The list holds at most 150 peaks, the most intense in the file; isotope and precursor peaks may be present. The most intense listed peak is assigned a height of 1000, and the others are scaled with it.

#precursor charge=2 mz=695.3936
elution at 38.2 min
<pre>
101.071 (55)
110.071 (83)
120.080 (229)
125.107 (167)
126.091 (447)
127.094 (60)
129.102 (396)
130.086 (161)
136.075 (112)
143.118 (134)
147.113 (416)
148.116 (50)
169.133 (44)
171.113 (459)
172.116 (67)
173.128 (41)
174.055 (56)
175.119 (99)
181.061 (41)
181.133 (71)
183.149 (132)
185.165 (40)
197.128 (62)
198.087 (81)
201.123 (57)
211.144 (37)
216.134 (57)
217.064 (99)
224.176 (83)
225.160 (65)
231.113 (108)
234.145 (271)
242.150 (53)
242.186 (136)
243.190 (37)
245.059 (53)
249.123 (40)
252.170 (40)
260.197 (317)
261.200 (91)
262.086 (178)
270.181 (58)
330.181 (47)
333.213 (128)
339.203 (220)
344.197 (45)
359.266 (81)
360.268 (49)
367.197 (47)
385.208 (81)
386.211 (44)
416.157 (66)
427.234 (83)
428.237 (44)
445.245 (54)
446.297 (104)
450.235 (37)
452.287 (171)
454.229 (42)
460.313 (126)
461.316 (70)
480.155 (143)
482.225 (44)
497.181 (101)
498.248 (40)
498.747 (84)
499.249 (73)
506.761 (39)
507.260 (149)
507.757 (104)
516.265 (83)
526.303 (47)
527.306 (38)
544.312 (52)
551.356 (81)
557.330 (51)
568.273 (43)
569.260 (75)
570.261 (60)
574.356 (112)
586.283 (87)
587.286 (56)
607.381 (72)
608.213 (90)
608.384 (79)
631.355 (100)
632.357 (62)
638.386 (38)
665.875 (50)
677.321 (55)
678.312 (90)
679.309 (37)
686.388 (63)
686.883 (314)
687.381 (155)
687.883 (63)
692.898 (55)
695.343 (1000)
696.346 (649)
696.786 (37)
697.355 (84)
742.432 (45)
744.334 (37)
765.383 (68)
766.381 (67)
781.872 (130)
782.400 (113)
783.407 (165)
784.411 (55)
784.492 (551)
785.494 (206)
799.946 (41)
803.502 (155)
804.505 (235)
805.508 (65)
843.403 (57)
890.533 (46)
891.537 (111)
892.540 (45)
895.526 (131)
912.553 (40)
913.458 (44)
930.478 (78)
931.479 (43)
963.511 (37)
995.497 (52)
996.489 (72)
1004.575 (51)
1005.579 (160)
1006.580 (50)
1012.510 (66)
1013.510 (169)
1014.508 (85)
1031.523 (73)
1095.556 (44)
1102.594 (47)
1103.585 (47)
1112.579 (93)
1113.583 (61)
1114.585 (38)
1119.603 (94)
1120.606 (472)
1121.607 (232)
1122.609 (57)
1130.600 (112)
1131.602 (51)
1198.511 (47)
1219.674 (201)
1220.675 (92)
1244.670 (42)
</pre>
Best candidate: none found
Precursor neutral mass: 1388.773 Da

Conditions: The sample originates from Prevotella intermedia ATCC 25611 = DSM 20706. Protease used: trypsin. Recorded on Orbitrap Fusion Lumos.